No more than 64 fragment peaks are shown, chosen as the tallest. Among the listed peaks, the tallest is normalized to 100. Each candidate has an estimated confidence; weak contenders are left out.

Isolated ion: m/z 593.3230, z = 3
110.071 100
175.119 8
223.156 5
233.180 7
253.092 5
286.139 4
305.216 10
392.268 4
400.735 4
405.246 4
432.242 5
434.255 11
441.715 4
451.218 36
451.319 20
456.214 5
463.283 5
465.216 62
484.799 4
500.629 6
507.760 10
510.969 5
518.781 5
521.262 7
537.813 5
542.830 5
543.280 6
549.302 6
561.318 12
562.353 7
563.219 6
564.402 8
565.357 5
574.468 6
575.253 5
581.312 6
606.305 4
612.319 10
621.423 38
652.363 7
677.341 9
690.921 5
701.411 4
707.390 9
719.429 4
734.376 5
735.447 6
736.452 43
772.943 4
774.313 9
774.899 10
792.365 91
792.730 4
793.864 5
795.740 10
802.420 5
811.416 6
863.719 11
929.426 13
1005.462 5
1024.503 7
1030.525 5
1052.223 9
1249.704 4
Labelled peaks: 451.319 y1 +K[TMTpro]; 564.402 y2 +L; 621.423 y3 +G; 736.452 y4 +N[Deamidated]; 434.255 b1 +[TMTpro]-E; 677.341 b3 +NE; 792.365 b4 +D; 929.426 b5 +H; 465.216 b5^2; 719.429 y4-NH3; 456.214 b5-H2O^2; 1024.503 b6-H2O; 253.092 internal DH; 286.139 internal LN[Deamidated]G; 110.071 immonium H; 305.216 cleaved tag
Best hit: [TMTpro]-ENEDHLN[Deamidated]GLK[TMTpro]
Probability correct: 0.99
Modifications: a TMTpro tag on the N-terminus, deamidation on N7 and a TMTpro tag on K10
Formula: C64[13C]14H126N16[15N]4O26
Calculated monoisotopic mass: 1776.9503 Da
Explained intensity: 57%
Organism: Homo sapiens

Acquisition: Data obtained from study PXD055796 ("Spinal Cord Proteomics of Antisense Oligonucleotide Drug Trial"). The sample was prepared from Homo sapiens. Proteins were cut into peptides with trypsin. Peptides were fragmented with HCD and the spectra were recorded on Orbitrap Astral.